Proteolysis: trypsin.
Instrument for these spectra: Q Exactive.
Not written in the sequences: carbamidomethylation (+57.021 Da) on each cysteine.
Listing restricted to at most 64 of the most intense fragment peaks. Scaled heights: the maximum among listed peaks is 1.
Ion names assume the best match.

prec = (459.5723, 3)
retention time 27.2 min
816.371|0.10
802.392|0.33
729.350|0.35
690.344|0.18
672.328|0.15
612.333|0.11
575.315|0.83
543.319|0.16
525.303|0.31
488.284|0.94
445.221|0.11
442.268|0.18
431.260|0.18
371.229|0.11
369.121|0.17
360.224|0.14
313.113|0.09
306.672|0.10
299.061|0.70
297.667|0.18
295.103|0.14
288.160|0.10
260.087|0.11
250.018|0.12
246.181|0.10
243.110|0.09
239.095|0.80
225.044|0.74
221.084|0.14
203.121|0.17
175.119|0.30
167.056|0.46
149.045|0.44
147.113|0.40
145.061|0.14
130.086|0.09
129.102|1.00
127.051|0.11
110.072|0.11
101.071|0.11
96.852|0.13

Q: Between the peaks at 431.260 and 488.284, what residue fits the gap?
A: Subtraction gives 57.024, which matches the residue mass of glycine (G) (57.021).

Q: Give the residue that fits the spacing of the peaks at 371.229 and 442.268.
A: The residue matching the gap of 71.039 is alanine (A), residue mass 71.037.

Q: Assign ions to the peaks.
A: int SG-H2O = 127.051, y1-H2O = 129.102, y1-NH3 = 130.086, int SG = 145.061, y1 = 147.113, int GAN = 243.110, y2 = 246.181, int SGD = 260.087, y6(2+) = 288.160, b6-H2O(2+) = 306.672, y3 = 360.224, b3 = 371.229, y4 = 431.260, b4 = 442.268, b9(2+) = 445.221, y5 = 488.284, b5-H2O = 525.303, b5 = 543.319, y6 = 575.315, b6-H2O = 612.333, y7-H2O = 672.328, y7 = 690.344, y8-H2O = 729.350, b8 = 802.392

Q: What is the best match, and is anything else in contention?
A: KLEATSGDSGANVK
Estimated probability: 0.99
Alternatives: -